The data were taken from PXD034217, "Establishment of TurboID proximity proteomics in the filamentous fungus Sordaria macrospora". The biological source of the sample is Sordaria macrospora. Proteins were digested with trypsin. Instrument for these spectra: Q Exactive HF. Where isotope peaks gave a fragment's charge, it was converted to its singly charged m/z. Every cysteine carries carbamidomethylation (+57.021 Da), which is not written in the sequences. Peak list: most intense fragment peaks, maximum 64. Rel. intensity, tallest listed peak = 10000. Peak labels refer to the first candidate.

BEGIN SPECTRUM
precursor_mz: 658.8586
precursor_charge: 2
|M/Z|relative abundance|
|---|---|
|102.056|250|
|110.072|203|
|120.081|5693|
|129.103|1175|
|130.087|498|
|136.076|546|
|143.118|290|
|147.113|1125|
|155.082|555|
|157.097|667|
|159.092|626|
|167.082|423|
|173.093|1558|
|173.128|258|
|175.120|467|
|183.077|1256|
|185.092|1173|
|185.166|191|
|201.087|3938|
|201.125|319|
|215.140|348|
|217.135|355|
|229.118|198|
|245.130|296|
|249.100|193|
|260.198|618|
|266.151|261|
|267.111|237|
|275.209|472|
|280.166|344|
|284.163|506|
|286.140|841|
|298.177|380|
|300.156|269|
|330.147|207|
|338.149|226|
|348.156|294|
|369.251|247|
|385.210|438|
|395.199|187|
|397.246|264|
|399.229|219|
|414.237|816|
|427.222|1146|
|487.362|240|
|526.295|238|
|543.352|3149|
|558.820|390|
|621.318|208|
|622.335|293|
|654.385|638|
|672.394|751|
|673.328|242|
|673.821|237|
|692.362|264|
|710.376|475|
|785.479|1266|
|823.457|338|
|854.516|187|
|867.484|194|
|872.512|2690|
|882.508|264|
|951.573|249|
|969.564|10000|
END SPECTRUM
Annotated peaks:
102.056,a1
120.081,imm F
129.103,y1-H2O
130.087,y1-NH3
147.113,y1
157.097,int. PS-CO
167.082,int. PS-H2O
173.093,a2
173.128,int. SI-CO
183.077,b2-H2O
185.092,int. PS
201.087,b2
201.125,int. SI
217.135,int. FP-CO
245.130,int. FP
260.198,y2
266.151,int. PSV-H2O
280.166,int. PSI-H2O
284.163,int. PSV
298.177,int. PSI
330.147,b3-H2O
348.156,b3
397.246,int. PSVI
427.222,int. PSIE
543.352,y5
558.820,y10++
654.385,y6-H2O
672.394,y6
785.479,y7
872.512,y8
969.564,y9
Best match: EAFPSIEPSVIK (secure, 99%)
Mods: none | Molecular formula: C61H97N13O19 | Monoisotopic mass: 1315.7024 Da | Precursor mass error: +0.2 ppm | Share of listed intensity explained: 79% | Bond coverage: 8 of 11 | Protein match: CUE domain-containing protein (SMACR_06723, A0A8S8ZTC6) | Residues: 82-93 | Species: Sordaria macrospora | Observed mass: 1315.703 Da